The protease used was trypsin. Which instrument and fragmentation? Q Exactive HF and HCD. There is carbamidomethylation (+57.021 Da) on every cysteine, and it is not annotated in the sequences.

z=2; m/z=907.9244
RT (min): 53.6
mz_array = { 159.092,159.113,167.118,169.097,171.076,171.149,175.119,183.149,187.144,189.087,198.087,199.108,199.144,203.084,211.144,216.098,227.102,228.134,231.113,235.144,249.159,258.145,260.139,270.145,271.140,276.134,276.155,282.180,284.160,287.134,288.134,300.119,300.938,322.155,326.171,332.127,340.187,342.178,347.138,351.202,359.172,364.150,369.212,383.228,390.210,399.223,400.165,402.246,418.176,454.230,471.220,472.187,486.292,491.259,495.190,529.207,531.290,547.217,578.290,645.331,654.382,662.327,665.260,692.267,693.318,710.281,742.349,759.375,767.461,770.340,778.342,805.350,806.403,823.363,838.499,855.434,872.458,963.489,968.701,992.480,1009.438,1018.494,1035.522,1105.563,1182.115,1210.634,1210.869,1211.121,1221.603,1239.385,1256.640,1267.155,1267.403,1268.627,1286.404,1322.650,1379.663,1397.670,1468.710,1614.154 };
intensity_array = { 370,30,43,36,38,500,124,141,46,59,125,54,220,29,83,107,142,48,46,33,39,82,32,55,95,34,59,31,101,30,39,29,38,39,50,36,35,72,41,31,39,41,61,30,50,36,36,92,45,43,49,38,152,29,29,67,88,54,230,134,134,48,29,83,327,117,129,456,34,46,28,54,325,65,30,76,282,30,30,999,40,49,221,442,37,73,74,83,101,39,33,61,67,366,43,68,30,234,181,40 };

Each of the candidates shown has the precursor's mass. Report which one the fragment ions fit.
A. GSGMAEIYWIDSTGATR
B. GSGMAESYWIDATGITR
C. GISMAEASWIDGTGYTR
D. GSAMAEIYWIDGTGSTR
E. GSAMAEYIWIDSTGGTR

Best fit: E

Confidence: almost certain
Fragment annotation: y1 175.119, y4 390.210, y5 491.259, y6 578.290, y7 693.318, y8 806.403, y9 992.480, y10 1105.563, y11 1268.627, y12 1397.670, y13 1468.710, b3 216.098, b4 347.138, b5 418.176, b6 547.217, b7 710.281, b8 823.363, b9 1009.438, y12-H2O 1379.663, b3-H2O 198.087, b5-H2O 400.165, b6-H2O 529.207, b7-H2O 692.267, b8-H2O 805.350, internal ST-H2O 171.076, internal ST 189.087, internal AM 203.084, internal MAE 332.127, internal AEY 364.150, internal MAEY 495.190, imm W 159.092